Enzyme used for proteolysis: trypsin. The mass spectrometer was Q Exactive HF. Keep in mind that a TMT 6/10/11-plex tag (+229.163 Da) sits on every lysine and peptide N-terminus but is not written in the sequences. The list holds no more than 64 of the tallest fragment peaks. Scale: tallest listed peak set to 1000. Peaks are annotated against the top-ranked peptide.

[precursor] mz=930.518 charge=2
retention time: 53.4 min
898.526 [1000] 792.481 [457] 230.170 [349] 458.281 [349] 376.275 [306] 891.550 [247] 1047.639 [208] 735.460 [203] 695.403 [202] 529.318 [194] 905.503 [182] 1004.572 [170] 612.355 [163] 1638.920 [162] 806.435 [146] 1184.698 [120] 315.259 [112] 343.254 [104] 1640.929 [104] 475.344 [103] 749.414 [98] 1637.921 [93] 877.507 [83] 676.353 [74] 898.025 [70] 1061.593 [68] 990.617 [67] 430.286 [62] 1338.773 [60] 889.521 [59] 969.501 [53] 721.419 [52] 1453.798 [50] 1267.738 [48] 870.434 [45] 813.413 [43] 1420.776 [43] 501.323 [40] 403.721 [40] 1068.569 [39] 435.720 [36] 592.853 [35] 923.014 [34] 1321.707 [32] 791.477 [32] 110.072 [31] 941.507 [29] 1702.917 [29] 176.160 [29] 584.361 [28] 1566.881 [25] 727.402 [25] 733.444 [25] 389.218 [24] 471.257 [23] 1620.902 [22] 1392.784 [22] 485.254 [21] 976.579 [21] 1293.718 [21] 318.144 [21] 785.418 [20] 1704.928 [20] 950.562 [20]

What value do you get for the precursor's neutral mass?
It comes to 1859.021 Da, via (m/z − 1.00728) × 2.

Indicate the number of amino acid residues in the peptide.
13 amino acid residues.

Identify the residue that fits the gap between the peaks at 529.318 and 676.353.
Taking the difference yields 147.035, in agreement with methionine (M) with oxidation, residue mass 147.035.

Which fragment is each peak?
376.28 y1 +K | 475.34 y2 +V | 735.46 y4 +PY | 792.48 y5 +G | 891.55 y6 +V | 990.62 y7 +V | 1047.64 y8 +G | 1184.70 y9 +H | 592.85 y9^2+ | 343.25 b1 +I | 458.28 b2 +D | 529.32 b3 +A | 676.35 b4 +M[Oxidation] | 813.41 b5 +H | 870.43 b6 +G | 435.72 b6^2+ | 969.50 b7 +V | 485.25 b7^2+ | 1068.57 b8 +V | 1267.74 y10-64 | 1338.77 y11-64 | 1453.80 y12-64 | 612.36 b4-64 | 749.41 b5-64 | 806.44 b6-64 | 905.50 b7-64 | 1004.57 b8-64 | 1061.59 b9-64 | 1321.71 b11-64 | 1420.78 b12-64 | 315.26 a1 | 430.29 a2 | 501.32 a3 | 785.42 a5 | 941.51 a7 | 898.53 prec-64^2+ | 318.14 GPY internal | 110.07 imm H | 230.17 intact tag

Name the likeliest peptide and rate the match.
IDAM[Oxidation]HGVVGPYVK
Match probability: 99%